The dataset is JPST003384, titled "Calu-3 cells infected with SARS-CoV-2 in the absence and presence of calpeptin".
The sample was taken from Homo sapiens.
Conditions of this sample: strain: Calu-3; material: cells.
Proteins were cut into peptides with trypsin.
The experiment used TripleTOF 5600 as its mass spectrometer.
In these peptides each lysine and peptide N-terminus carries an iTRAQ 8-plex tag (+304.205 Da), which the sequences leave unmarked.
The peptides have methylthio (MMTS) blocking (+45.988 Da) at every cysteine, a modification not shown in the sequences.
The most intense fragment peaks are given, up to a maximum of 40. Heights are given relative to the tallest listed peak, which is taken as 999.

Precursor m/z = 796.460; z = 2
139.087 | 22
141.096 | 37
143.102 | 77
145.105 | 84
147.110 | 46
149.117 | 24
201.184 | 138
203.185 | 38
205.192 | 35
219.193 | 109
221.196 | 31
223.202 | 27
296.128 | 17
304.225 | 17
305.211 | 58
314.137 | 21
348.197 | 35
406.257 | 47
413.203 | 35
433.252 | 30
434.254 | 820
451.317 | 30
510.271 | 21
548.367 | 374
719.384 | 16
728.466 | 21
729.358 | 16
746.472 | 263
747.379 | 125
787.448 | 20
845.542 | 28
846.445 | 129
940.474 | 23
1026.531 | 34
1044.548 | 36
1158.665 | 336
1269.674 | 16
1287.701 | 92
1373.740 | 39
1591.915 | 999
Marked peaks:
451.317 y1 +K
548.367 y2 +P
746.472 y4 +PT
845.542 y5 +V
1158.665 y8 +PSE
434.254 b1 +E
747.379 b4 +PSE
846.445 b5 +V
1044.548 b7 +PT
728.466 y4-H2O
1026.531 b7-H2O
406.257 a1
719.384 a4
787.448 precursor-H2O 2+
1591.915 precursor
314.137 int(PSE)
413.203 int(PSEV)
305.211 intact tag
Interpretation: EPSEVPTPK, probability 99%
Modifications: only the fixed ones
Chemical formula: C57[13C]14H118N16[15N]2O22
Bond coverage: 5 of 8
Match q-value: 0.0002
Organism: Homo sapiens
Neutral mass: 1590.905 Da
Residues the ladder does not order: P2-E4, P6-T7